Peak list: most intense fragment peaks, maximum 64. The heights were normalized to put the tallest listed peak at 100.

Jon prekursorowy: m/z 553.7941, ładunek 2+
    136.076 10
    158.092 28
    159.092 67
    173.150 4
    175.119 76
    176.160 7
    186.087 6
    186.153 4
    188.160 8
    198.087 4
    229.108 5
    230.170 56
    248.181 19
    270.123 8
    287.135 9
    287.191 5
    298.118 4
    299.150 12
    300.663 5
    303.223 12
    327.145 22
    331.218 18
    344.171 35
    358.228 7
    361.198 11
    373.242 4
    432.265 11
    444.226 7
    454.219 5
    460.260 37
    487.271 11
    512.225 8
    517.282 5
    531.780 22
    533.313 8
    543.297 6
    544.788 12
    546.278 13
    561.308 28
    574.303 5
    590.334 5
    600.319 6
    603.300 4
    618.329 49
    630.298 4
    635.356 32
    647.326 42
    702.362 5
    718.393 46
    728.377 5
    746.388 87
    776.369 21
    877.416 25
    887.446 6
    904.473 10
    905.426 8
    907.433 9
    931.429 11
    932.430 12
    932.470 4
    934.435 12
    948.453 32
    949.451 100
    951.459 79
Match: [TMT6plex]-TETGQWR 0.99
Monoisotopic mass: 1105.5719 Da
Matched intensity: 58%
Backbone bonds with an ion: 6 of 6
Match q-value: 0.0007
Fragment matches:
m/z 158.09: y1-NH3
m/z 159.09: imm. W
m/z 175.12: y1
m/z 186.09: int. GQ
m/z 230.17: intact tag
m/z 287.14: int. TGQ
m/z 303.22: a1
m/z 331.22: b1
m/z 344.17: y2-NH3
m/z 361.20: y2
m/z 432.27: a2
m/z 460.26: b2
m/z 533.31: a3
m/z 543.30: b3-H2O
m/z 544.79: precursor-H2O++
m/z 546.28: y4
m/z 561.31: b3
m/z 590.33: a4
m/z 600.32: b4-H2O
m/z 618.33: b4
m/z 630.30: y5-NH3
m/z 647.33: y5
m/z 718.39: a5
m/z 728.38: b5-H2O
m/z 746.39: b5
m/z 776.37: y6
m/z 904.47: a6
m/z 932.47: b6

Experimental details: Sample species: Drosophila melanogaster. Sample details: run type: fraction series; strain: w1118; material: thorax (skeletal muscle), male; mixed conditions: age 1 week and 8 weeks; fraction: 8. Protein digestion was performed with trypsin. For these measurements the instrument was Orbitrap Fusion and fragmentation was done by HCD.